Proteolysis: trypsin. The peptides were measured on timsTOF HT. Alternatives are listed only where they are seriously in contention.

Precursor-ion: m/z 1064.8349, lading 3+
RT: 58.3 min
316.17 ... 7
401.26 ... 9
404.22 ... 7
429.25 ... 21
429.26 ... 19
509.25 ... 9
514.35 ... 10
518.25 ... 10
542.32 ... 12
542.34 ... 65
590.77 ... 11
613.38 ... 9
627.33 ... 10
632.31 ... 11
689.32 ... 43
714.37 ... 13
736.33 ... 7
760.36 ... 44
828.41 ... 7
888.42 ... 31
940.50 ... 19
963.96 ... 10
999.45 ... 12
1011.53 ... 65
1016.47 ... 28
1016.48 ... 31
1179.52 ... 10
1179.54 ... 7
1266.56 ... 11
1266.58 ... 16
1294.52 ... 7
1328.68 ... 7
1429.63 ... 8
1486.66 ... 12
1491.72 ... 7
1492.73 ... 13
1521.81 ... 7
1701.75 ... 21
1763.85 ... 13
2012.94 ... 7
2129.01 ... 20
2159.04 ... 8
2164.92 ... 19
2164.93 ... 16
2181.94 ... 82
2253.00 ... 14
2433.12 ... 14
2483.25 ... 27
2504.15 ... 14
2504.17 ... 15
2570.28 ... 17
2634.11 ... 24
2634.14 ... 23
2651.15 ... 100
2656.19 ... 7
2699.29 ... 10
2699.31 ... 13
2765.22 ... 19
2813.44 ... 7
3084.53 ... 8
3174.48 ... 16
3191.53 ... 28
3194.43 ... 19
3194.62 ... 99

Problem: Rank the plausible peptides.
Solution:
1) MIALLPDWAPGYYSQGYSYQQAGNNDAAK, 0.99

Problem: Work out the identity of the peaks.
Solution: 316.17 b3; 401.26 a4; 404.22 y4; 429.25 b4; 514.35 a5; 518.25 y5; 542.34 b5; 632.31 y6; 689.32 y7; 760.36 y8; 888.42 y9; 940.50 b8; 999.45 y10-NH3; 1011.53 b9; 1016.48 y10; 1179.54 y11; 1266.58 y12; 1328.68 b12; 1429.63 y13; 1486.66 y14; 1491.72 b13; 1701.75 y16; 1763.85 b16; 2164.92 y20-NH3; 2181.94 y20; 2253.00 y21; 2433.12 b21; 2504.15 b22; 2634.11 y24-NH3; 2651.15 y24

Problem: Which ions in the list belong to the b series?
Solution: b3, b4, b5, b8, b9, b12, b13, b16, b21 and b22.

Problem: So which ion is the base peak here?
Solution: Ion y24 is the peak at m/z 2651.15: the last 24 residues (PDWAPGYYSQGYSYQQAGNNDAAK), charge 1+.